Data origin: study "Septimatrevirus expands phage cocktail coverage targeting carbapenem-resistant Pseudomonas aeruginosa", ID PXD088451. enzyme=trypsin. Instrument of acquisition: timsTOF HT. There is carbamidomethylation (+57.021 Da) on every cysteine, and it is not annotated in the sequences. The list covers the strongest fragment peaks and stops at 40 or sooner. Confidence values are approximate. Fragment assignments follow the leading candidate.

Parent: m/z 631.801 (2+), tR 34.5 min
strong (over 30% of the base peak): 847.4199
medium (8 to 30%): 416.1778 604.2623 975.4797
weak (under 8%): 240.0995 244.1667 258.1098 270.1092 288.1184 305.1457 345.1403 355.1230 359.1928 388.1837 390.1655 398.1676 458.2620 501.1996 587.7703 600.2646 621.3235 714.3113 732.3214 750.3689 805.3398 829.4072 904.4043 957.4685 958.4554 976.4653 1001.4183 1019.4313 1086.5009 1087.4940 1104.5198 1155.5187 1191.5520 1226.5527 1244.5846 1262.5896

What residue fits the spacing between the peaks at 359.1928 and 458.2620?
The difference is 99.0692, which corresponds to valine (V), residue mass 99.0684.

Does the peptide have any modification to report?
No, nothing to report.

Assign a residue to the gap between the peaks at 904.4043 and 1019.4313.
The gap comes to 115.0270. The residue that fits is aspartate (D), residue mass 115.0269.

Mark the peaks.
240.0995 [int EQ-H2O] | 244.1667 [y2] | 258.1098 [int EQ] | 270.1092 [b3-H2O] | 288.1184 [b3] | 345.1403 [int SEQ] | 359.1928 [y3] | 388.1837 [a4] | 390.1655 [int PEY] | 398.1676 [b4-H2O] | 416.1778 [b4] | 458.2620 [y4] | 587.7703 [y10-NH3^2] | 604.2623 [int PEYVD] | 621.3235 [y5] | 750.3689 [y6] | 805.3398 [b7] | 829.4072 [y7-H2O] | 847.4199 [y7] | 904.4043 [b8] | 957.4685 [y8-H2O] | 958.4554 [y8-NH3] | 975.4797 [y8] | 1001.4183 [b9-H2O] | 1019.4313 [b9] | 1086.5009 [y9-H2O] | 1087.4940 [y9-NH3] | 1104.5198 [y9] | 1191.5520 [y10] | 1262.5896 [p]

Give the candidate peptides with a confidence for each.
ASEQPEYVDPK, 99%

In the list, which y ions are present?
y2, y3, y4, y5, y6, y7, y8, y9 and y10.

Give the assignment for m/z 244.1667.
The peak at m/z 244.1667 is assigned to y2, which represents the last 2 residues (PK), charge 1+.

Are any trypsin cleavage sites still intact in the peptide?
No, none.